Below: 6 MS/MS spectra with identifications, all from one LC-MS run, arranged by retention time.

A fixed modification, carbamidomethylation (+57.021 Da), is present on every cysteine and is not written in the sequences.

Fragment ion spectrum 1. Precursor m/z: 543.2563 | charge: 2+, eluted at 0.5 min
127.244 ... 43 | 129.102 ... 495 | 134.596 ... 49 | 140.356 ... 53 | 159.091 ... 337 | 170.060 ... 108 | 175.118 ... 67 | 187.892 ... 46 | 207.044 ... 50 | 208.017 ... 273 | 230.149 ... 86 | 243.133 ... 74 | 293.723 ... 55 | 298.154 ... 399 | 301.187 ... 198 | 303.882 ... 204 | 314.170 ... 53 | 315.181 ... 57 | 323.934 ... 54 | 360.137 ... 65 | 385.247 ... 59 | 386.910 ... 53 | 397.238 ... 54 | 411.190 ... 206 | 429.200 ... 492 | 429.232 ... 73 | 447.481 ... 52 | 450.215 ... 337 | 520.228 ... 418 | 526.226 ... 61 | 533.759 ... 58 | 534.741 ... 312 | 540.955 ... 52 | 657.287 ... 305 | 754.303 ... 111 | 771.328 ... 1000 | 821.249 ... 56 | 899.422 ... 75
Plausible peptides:
* WKNHGCQR (confidence 99%)
Share of listed intensity explained: 52%; Protein match: Protein-glutamine gamma-glutamyltransferase 2 (TGM2, P21980); Precursor neutral mass: 1084.498 Da; Residues the ladder does not order: G5-Q7
Ion assignments:
127.244 ... 43 (?) | 129.102 ... 495 (?) | 134.596 ... 49 (?) | 140.356 ... 53 (?) | 159.091 ... 337 (Imm-W) | 170.060 ... 108 (?) | 175.118 ... 67 (y1) | 187.892 ... 46 (?) | 207.044 ... 50 (?) | 208.017 ... 273 (?) | 230.149 ... 86 (?) | 243.133 ... 74 (?) | 293.723 ... 55 (?) | 298.154 ... 399 (b2-NH3) | 301.187 ... 198 (?) | 303.882 ... 204 (?) | 314.170 ... 53 (?) | 315.181 ... 57 (b2) | 323.934 ... 54 (?) | 360.137 ... 65 (?) | 385.247 ... 59 (?) | 386.910 ... 53 (?) | 397.238 ... 54 (?) | 411.190 ... 206 (?) | 429.200 ... 492 (?) | 429.232 ... 73 (?) | 447.481 ... 52 (?) | 450.215 ... 337 (y7(2+)) | 520.228 ... 418 (y4) | 526.226 ... 61 (?) | 533.759 ... 58 (?) | 534.741 ... 312 (p-NH3(2+)) | 540.955 ... 52 (?) | 657.287 ... 305 (y5) | 754.303 ... 111 (y6-NH3) | 771.328 ... 1000 (y6) | 821.249 ... 56 (?) | 899.422 ... 75 (y7)

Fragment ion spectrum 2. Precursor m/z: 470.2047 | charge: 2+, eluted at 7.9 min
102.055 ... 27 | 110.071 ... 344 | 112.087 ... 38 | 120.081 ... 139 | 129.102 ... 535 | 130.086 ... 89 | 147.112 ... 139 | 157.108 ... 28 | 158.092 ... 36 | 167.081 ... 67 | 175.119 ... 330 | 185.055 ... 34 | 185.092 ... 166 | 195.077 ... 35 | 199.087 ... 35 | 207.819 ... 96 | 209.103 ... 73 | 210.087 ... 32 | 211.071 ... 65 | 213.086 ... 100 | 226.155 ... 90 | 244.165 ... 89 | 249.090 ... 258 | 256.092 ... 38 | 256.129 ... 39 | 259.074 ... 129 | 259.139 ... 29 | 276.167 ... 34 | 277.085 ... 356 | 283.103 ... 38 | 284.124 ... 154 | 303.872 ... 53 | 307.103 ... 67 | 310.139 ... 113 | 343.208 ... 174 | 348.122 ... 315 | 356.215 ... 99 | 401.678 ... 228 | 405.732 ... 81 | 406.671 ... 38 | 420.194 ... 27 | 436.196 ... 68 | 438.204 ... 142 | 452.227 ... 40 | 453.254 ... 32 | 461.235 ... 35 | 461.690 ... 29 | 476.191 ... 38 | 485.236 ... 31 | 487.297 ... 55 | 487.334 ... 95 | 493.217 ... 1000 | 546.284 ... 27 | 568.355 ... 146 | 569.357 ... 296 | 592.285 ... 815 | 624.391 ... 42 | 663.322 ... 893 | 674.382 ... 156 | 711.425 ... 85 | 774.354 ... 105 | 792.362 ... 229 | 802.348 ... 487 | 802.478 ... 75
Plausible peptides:
* M(ox)EAVGCTR (confidence 99%)
Share of listed intensity explained: 53%; Protein match: Obscurin (OBSCN, Q5VST9); Precursor neutral mass: 938.395 Da; Residues the ladder does not order: none
Ion assignments:
102.055 ... 27 (Imm-E) | 110.071 ... 344 (?) | 112.087 ... 38 (Imm-R-NH3) | 120.081 ... 139 (?) | 129.102 ... 535 (?) | 130.086 ... 89 (?) | 147.112 ... 139 (?) | 157.108 ... 28 (y1-H2O) | 158.092 ... 36 (y1-NH3) | 167.081 ... 67 (?) | 175.119 ... 330 (y1) | 185.055 ... 34 (?) | 185.092 ... 166 (?) | 195.077 ... 35 (?) | 199.087 ... 35 (?) | 207.819 ... 96 (?) | 209.103 ... 73 (?) | 210.087 ... 32 (?) | 211.071 ... 65 (?) | 213.086 ... 100 (b2-CH4SO) | 226.155 ... 90 (?) | 244.165 ... 89 (?) | 249.090 ... 258 (a2) | 256.092 ... 38 (?) | 256.129 ... 39 (?) | 259.074 ... 129 (b2-H2O) | 259.139 ... 29 (y2-NH3) | 276.167 ... 34 (y2) | 277.085 ... 356 (b2) | 283.103 ... 38 (?) | 284.124 ... 154 (b3-CH4SO) | 303.872 ... 53 (?) | 307.103 ... 67 (?) | 310.139 ... 113 (?) | 343.208 ... 174 (?) | 348.122 ... 315 (b3) | 356.215 ... 99 (?) | 401.678 ... 228 (?) | 405.732 ... 81 (?) | 406.671 ... 38 (?) | 420.194 ... 27 (?) | 436.196 ... 68 (y3) | 438.204 ... 142 (p-CH4SO(2+)) | 452.227 ... 40 (?) | 453.254 ... 32 (?) | 461.235 ... 35 (?) | 461.690 ... 29 (p-NH3(2+)) | 476.191 ... 38 (y4-NH3) | 485.236 ... 31 (?) | 487.297 ... 55 (?) | 487.334 ... 95 (?) | 493.217 ... 1000 (y4) | 546.284 ... 27 (?) | 568.355 ... 146 (?) | 569.357 ... 296 (?) | 592.285 ... 815 (y5) | 624.391 ... 42 (?) | 663.322 ... 893 (y6) | 674.382 ... 156 (?) | 711.425 ... 85 (?) | 774.354 ... 105 (y7-H2O) | 792.362 ... 229 (y7) | 802.348 ... 487 (?) | 802.478 ... 75 (?)

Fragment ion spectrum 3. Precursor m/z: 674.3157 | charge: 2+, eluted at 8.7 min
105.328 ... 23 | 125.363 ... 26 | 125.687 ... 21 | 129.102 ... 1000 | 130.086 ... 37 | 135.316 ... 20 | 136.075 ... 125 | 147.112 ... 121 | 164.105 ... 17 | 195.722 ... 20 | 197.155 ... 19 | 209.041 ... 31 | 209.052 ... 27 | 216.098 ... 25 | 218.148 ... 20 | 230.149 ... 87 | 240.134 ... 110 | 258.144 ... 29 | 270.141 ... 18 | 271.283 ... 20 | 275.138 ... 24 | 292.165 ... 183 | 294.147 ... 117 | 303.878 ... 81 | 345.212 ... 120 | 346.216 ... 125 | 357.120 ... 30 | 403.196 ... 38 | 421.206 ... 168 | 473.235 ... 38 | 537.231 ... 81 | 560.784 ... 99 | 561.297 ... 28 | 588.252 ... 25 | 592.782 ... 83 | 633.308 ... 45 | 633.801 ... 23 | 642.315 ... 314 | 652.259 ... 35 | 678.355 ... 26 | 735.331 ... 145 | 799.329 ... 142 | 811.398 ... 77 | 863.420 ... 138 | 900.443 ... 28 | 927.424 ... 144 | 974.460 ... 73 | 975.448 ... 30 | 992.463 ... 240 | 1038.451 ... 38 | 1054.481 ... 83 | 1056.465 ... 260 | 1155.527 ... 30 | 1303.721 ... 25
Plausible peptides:
* YKEKFDNEM(ox)K (confidence 99%)
Share of listed intensity explained: 78%; Protein match: Nebulette (NEBL, O76041); Precursor neutral mass: 1346.617 Da; Residues the ladder does not order: N7-E8
Ion assignments:
105.328 ... 23 (?) | 125.363 ... 26 (?) | 125.687 ... 21 (?) | 129.102 ... 1000 (y1-H2O) | 130.086 ... 37 (y1-NH3) | 135.316 ... 20 (?) | 136.075 ... 125 (Imm-Y) | 147.112 ... 121 (y1) | 164.105 ... 17 (?) | 195.722 ... 20 (?) | 197.155 ... 19 (?) | 209.041 ... 31 (?) | 209.052 ... 27 (?) | 216.098 ... 25 (?) | 218.148 ... 20 (?) | 230.149 ... 87 (y2-CH4SO) | 240.134 ... 110 (?) | 258.144 ... 29 (?) | 270.141 ... 18 (?) | 271.283 ... 20 (?) | 275.138 ... 24 (b2-NH3) | 292.165 ... 183 (b2) | 294.147 ... 117 (y2) | 303.878 ... 81 (?) | 345.212 ... 120 (?) | 346.216 ... 125 (?) | 357.120 ... 30 (?) | 403.196 ... 38 (b3-H2O) | 421.206 ... 168 (b3) | 473.235 ... 38 (y4-CH4SO) | 537.231 ... 81 (y4) | 560.784 ... 99 (y9-CH4SO(2+)) | 561.297 ... 28 (?) | 588.252 ... 25 (?) | 592.782 ... 83 (y9(2+)) | 633.308 ... 45 (?) | 633.801 ... 23 (?) | 642.315 ... 314 (p-CH4SO(2+)) | 652.259 ... 35 (y5) | 678.355 ... 26 (b5-H2O) | 735.331 ... 145 (y6-CH4SO) | 799.329 ... 142 (y6) | 811.398 ... 77 (b6) | 863.420 ... 138 (y7-CH4SO) | 900.443 ... 28 (?) | 927.424 ... 144 (y7) | 974.460 ... 73 (?) | 975.448 ... 30 (?) | 992.463 ... 240 (y8-CH4SO) | 1038.451 ... 38 (y8-H2O) | 1054.481 ... 83 (b8) | 1056.465 ... 260 (y8) | 1155.527 ... 30 (?) | 1303.721 ... 25 (?)

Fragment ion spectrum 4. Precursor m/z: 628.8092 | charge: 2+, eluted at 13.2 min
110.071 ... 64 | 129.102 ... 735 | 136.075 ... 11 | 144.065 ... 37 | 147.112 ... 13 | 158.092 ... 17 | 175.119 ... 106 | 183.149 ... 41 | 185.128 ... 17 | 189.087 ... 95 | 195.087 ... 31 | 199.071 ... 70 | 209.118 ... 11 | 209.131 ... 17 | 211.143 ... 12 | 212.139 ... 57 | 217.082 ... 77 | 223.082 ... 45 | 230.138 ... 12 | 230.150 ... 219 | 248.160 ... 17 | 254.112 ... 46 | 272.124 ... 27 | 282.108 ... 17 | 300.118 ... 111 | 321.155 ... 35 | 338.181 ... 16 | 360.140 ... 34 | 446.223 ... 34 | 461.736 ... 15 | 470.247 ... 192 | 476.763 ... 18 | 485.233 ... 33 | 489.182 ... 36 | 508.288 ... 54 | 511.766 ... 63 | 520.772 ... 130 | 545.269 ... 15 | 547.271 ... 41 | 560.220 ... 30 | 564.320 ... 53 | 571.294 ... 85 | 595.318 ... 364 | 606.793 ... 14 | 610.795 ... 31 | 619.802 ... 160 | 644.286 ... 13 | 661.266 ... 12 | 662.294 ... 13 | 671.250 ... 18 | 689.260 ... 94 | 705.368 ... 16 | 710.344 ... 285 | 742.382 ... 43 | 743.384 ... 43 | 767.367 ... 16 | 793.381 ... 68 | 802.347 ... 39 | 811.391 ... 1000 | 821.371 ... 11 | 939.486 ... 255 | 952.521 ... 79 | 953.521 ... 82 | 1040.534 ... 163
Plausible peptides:
* DTTKTDSGLYR (confidence 99%)
Share of listed intensity explained: 67%; Protein match: Titin (TTN, Q8WZ42); Precursor neutral mass: 1255.604 Da; Residues the ladder does not order: G8-L9
Ion assignments:
110.071 ... 64 (?) | 129.102 ... 735 (?) | 136.075 ... 11 (Imm-Y) | 144.065 ... 37 (?) | 147.112 ... 13 (?) | 158.092 ... 17 (y1-NH3) | 175.119 ... 106 (y1) | 183.149 ... 41 (?) | 185.128 ... 17 (?) | 189.087 ... 95 (a2) | 195.087 ... 31 (?) | 199.071 ... 70 (b2-H2O) | 209.118 ... 11 (?) | 209.131 ... 17 (?) | 211.143 ... 12 (?) | 212.139 ... 57 (int(TK-H2O)) | 217.082 ... 77 (b2) | 223.082 ... 45 (?) | 230.138 ... 12 (?) | 230.150 ... 219 (int(TK)) | 248.160 ... 17 (?) | 254.112 ... 46 (?) | 272.124 ... 27 (?) | 282.108 ... 17 (?) | 300.118 ... 111 (b3-H2O) | 321.155 ... 35 (y2-NH3) | 338.181 ... 16 (y2) | 360.140 ... 34 (?) | 446.223 ... 34 (b4) | 461.736 ... 15 (y8-NH3(2+)) | 470.247 ... 192 (y8(2+)) | 476.763 ... 18 (?) | 485.233 ... 33 (?) | 489.182 ... 36 (?) | 508.288 ... 54 (y4) | 511.766 ... 63 (y9-H2O(2+)) | 520.772 ... 130 (y9(2+)) | 545.269 ... 15 (?) | 547.271 ... 41 (b5) | 560.220 ... 30 (?) | 564.320 ... 53 (?) | 571.294 ... 85 (y10(2+)) | 595.318 ... 364 (y5) | 606.793 ... 14 (?) | 610.795 ... 31 (?) | 619.802 ... 160 (p-H2O(2+)) | 644.286 ... 13 (b6-H2O) | 661.266 ... 12 (?) | 662.294 ... 13 (b6) | 671.250 ... 18 (?) | 689.260 ... 94 (?) | 705.368 ... 16 (?) | 710.344 ... 285 (y6) | 742.382 ... 43 (?) | 743.384 ... 43 (?) | 767.367 ... 16 (?) | 793.381 ... 68 (y7-H2O) | 802.347 ... 39 (?) | 811.391 ... 1000 (y7) | 821.371 ... 11 (?) | 939.486 ... 255 (y8) | 952.521 ... 79 (?) | 953.521 ... 82 (?) | 1040.534 ... 163 (y9)

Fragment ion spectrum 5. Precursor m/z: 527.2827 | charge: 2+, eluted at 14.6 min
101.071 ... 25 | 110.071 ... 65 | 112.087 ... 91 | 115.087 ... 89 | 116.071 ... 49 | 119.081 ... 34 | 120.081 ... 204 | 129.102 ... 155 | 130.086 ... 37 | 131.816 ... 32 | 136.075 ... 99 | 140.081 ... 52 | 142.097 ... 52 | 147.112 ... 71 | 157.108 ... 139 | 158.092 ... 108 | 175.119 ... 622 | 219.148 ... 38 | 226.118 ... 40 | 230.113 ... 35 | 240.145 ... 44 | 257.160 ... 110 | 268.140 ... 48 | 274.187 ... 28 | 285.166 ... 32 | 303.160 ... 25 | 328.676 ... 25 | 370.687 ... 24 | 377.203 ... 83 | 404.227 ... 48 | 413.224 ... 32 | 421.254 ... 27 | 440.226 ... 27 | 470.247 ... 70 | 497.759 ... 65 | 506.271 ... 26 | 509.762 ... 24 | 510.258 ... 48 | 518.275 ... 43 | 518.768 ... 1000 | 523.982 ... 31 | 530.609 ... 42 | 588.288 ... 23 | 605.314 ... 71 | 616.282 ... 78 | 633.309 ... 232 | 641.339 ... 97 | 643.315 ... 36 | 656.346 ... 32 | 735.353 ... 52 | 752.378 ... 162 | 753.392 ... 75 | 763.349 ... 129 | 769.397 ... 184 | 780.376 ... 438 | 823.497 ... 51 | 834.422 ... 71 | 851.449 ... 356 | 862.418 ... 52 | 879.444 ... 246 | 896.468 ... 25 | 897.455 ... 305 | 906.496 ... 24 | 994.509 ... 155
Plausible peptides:
* RQQGYFVR (confidence 99%)
Share of listed intensity explained: 75%; Protein match: Perilipin-5 (PLIN5, Q00G26); Precursor neutral mass: 1052.551 Da; Residues the ladder does not order: none
Ion assignments:
101.071 ... 25 (Imm-Q) | 110.071 ... 65 (?) | 112.087 ... 91 (Imm-R-NH3) | 115.087 ... 89 (?) | 116.071 ... 49 (?) | 119.081 ... 34 (?) | 120.081 ... 204 (Imm-F) | 129.102 ... 155 (?) | 130.086 ... 37 (?) | 131.816 ... 32 (?) | 136.075 ... 99 (Imm-Y) | 140.081 ... 52 (?) | 142.097 ... 52 (?) | 147.112 ... 71 (?) | 157.108 ... 139 (y1-H2O) | 158.092 ... 108 (y1-NH3) | 175.119 ... 622 (y1) | 219.148 ... 38 (?) | 226.118 ... 40 (?) | 230.113 ... 35 (?) | 240.145 ... 44 (?) | 257.160 ... 110 (y2-NH3) | 268.140 ... 48 (b2-NH3) | 274.187 ... 28 (y2) | 285.166 ... 32 (b2) | 303.160 ... 25 (?) | 328.676 ... 25 (?) | 370.687 ... 24 (?) | 377.203 ... 83 (?) | 404.227 ... 48 (y3-NH3) | 413.224 ... 32 (b3) | 421.254 ... 27 (y3) | 440.226 ... 27 (b7(2+)) | 470.247 ... 70 (b4) | 497.759 ... 65 (?) | 506.271 ... 26 (?) | 509.762 ... 24 (?) | 510.258 ... 48 (?) | 518.275 ... 43 (p-H2O(2+)) | 518.768 ... 1000 (p-NH3(2+)) | 523.982 ... 31 (?) | 530.609 ... 42 (?) | 588.288 ... 23 (?) | 605.314 ... 71 (a5) | 616.282 ... 78 (b5-NH3) | 633.309 ... 232 (b5) | 641.339 ... 97 (y5) | 643.315 ... 36 (?) | 656.346 ... 32 (?) | 735.353 ... 52 (?) | 752.378 ... 162 (a6) | 753.392 ... 75 (?) | 763.349 ... 129 (b6-NH3) | 769.397 ... 184 (y6) | 780.376 ... 438 (b6) | 823.497 ... 51 (?) | 834.422 ... 71 (?) | 851.449 ... 356 (a7) | 862.418 ... 52 (b7-NH3) | 879.444 ... 246 (b7) | 896.468 ... 25 (?) | 897.455 ... 305 (y7) | 906.496 ... 24 (?) | 994.509 ... 155 (?)

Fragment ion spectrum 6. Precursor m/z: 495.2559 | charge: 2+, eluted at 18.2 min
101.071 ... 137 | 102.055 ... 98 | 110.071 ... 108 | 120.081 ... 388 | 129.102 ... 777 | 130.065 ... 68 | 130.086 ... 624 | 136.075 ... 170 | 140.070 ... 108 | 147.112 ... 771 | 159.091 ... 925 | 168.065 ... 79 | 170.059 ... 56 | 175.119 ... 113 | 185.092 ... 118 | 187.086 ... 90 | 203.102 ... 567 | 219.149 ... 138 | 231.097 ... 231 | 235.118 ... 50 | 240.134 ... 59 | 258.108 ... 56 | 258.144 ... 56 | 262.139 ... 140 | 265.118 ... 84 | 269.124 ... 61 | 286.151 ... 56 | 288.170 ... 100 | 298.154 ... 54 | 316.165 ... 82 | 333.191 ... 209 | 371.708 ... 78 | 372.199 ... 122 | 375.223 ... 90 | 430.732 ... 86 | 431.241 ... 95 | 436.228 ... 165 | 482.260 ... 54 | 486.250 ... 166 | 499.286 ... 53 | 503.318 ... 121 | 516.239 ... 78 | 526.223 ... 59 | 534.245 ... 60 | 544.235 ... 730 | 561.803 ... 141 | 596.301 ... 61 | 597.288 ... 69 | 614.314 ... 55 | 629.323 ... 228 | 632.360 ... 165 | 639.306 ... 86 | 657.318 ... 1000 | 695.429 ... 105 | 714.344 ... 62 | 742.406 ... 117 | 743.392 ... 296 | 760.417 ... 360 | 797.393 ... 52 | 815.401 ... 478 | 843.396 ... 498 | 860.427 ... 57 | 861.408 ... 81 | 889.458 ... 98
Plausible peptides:
* EREELWK (confidence 98%)
Share of listed intensity explained: 56%; Precursor neutral mass: 988.497 Da; Residues the ladder does not order: none
Ion assignments:
101.071 ... 137 (?) | 102.055 ... 98 (a1) | 110.071 ... 108 (?) | 120.081 ... 388 (?) | 129.102 ... 777 (y1-H2O) | 130.065 ... 68 (?) | 130.086 ... 624 (y1-NH3) | 136.075 ... 170 (?) | 140.070 ... 108 (?) | 147.112 ... 771 (y1) | 159.091 ... 925 (Imm-W) | 168.065 ... 79 (?) | 170.059 ... 56 (?) | 175.119 ... 113 (?) | 185.092 ... 118 (?) | 187.086 ... 90 (?) | 203.102 ... 567 (?) | 219.149 ... 138 (?) | 231.097 ... 231 (?) | 235.118 ... 50 (?) | 240.134 ... 59 (?) | 258.108 ... 56 (?) | 258.144 ... 56 (?) | 262.139 ... 140 (?) | 265.118 ... 84 (?) | 269.124 ... 61 (b2-NH3) | 286.151 ... 56 (b2) | 288.170 ... 100 (?) | 298.154 ... 54 (?) | 316.165 ... 82 (y2-NH3) | 333.191 ... 209 (y2) | 371.708 ... 78 (?) | 372.199 ... 122 (?) | 375.223 ... 90 (?) | 430.732 ... 86 (y6(2+)) | 431.241 ... 95 (?) | 436.228 ... 165 (?) | 482.260 ... 54 (?) | 486.250 ... 166 (p-H2O(2+)) | 499.286 ... 53 (?) | 503.318 ... 121 (?) | 516.239 ... 78 (a4) | 526.223 ... 59 (b4-H2O) | 534.245 ... 60 (?) | 544.235 ... 730 (b4) | 561.803 ... 141 (?) | 596.301 ... 61 (?) | 597.288 ... 69 (?) | 614.314 ... 55 (?) | 629.323 ... 228 (a5) | 632.360 ... 165 (?) | 639.306 ... 86 (b5-H2O) | 657.318 ... 1000 (b5) | 695.429 ... 105 (?) | 714.344 ... 62 (?) | 742.406 ... 117 (?) | 743.392 ... 296 (?) | 760.417 ... 360 (?) | 797.393 ... 52 (?) | 815.401 ... 478 (a6) | 843.396 ... 498 (b6) | 860.427 ... 57 (?) | 861.408 ... 81 (?) | 889.458 ... 98 (?)

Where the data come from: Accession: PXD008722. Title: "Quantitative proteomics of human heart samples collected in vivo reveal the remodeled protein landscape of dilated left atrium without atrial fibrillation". Source species: Homo sapiens. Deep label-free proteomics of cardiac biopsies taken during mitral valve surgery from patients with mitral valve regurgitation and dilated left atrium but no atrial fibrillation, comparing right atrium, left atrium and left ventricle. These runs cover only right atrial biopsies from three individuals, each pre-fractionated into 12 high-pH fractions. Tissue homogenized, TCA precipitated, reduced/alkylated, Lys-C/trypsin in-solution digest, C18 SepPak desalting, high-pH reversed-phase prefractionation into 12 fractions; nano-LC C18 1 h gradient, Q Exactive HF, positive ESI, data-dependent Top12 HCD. Peptides were produced with trypsin as the protease. Fragmented using HCD.